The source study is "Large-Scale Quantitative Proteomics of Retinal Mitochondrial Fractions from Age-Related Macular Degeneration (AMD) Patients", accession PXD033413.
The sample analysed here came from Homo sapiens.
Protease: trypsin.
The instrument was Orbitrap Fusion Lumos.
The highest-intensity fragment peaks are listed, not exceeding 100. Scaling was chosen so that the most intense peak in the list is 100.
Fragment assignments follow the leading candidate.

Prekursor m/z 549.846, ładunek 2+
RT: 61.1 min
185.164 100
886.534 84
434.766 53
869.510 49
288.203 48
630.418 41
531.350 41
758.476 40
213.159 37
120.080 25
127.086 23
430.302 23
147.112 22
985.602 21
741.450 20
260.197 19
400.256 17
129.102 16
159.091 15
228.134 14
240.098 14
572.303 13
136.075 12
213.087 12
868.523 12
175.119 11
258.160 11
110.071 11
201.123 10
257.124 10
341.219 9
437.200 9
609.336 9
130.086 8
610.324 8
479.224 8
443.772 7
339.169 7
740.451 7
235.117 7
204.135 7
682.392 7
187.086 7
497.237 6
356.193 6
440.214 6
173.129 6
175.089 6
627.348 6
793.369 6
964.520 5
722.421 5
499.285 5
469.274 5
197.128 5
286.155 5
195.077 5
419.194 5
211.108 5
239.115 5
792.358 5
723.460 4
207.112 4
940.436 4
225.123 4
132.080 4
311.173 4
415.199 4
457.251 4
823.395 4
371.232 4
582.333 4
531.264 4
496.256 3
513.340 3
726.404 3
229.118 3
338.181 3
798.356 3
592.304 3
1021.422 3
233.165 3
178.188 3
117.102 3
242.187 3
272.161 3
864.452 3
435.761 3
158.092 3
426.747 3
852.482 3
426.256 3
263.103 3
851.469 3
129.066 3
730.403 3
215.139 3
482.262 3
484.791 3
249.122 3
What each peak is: 147.112 (y1), 260.197 (y2), 430.302 (y4), 531.350 (y5), 630.418 (y6), 758.476 (y7), 886.534 (y8), 443.772 (y8^2), 985.602 (y9), 213.159 (b2), 341.219 (b3), 469.274 (b4), 129.102 (y1-18), 130.086 (y1-17), 242.187 (y2-18), 513.340 (y5-18), 741.450 (y7-17), 371.232 (y7-17^2), 868.523 (y8-18), 869.510 (y8-17), 434.766 (y8-18^2), 484.791 (y9-17^2), 185.164 (a2), 173.129 (internal VT-28), 201.123 (internal VT), 228.134 (internal VQ), 257.124 (internal QQ), 272.161 (internal TGI), 356.193 (internal VQQ)
Possible identities:
1) IVQQVTGILK (confidence 0.99)
PTMs: none
Molecular formula: C50H91N13O14
Intensity explained: 58%
Cleavages seen: 8 of 9
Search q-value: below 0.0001
Protein: Proton-coupled zinc antiporter SLC30A5 (SLC30A5, Q8TAD4)
Position in protein: 706-715
Organism: Homo sapiens